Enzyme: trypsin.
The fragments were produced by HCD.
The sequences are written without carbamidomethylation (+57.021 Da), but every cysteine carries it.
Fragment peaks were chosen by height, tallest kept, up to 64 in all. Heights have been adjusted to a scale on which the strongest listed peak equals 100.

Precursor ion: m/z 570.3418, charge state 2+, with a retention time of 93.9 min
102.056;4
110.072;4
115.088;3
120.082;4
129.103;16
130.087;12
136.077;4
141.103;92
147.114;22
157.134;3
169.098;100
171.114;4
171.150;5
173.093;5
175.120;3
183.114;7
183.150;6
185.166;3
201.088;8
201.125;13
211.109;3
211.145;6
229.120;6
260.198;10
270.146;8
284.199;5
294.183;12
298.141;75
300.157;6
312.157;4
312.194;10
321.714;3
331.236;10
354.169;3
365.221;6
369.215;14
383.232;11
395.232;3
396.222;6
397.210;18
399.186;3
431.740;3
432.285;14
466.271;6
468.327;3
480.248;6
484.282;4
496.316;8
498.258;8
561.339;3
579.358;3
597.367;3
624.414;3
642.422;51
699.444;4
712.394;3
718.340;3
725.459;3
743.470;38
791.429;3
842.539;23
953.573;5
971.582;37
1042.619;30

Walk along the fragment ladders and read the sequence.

Precursor neutral mass is 1138.669 Da (m/z 570.3418, charge state 2+).

y ladder from the C-terminus, baseline water + proton = 19.018:
y1 147.114: +128.096 = K
y2 260.198: +113.084 = L/I
y3 331.236: +71.038 = A
y4 432.285: +101.049 = T
y6 642.422: +210.137 = maybe L/I + P; order not shown
y7 743.470: +101.048 = T
y8 842.539: +99.069 = V
y9 971.582: +129.043 = perhaps E
y10 1042.619: +71.037 = A
From the final y ion to the whole peptide (MH+): 97.06 = P

Series: b; read from: N-terminus; start: a proton (1.007):
b2 169.098: +168.091 = maybe A + P; order not shown
b3 298.141: +129.043 = perhaps E
b4 397.210: +99.069 = V
b5 498.258: +101.048 = T

Reading, N- to C-terminus: PA[129.043 Da]VT[210.137 Da]TALK (unresolved stretches are given as masses). L stands for leucine or isoleucine, which have the same mass.

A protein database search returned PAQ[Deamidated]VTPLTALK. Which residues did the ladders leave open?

Q[Deamidated] weighs 129.043, for the gap of 129.043.
PL weighs 210.137, for the gap of 210.137.
Whole peptide: calculated 1138.660 Da, measured 1138.669.

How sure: 0.99
Marked peaks:
129.103	y1-H2O
130.087	y1-NH3
141.103	a2
147.114	y1
169.098	b2
173.093	internal TA
183.114	internal VT-H2O
183.150	internal PL-CO
201.088	internal AQ[Deamidated]
201.125	internal VT
211.145	internal PL
229.120	internal Q[Deamidated]V
260.198	y2
270.146	a3
294.183	internal TPL-H2O
298.141	b3
300.157	internal AQ[Deamidated]V
312.194	internal TPL
321.714	y6++
331.236	y3
369.215	a4
383.232	internal PLTA
397.210	b4
432.285	y4
480.248	b5-H2O
496.316	internal PLTAL
498.258	b5
561.339	p-H2O++
624.414	y6-H2O
642.422	y6
725.459	y7-H2O
743.470	y7
791.429	b8-H2O
842.539	y8
953.573	y9-H2O
971.582	y9
1042.619	y10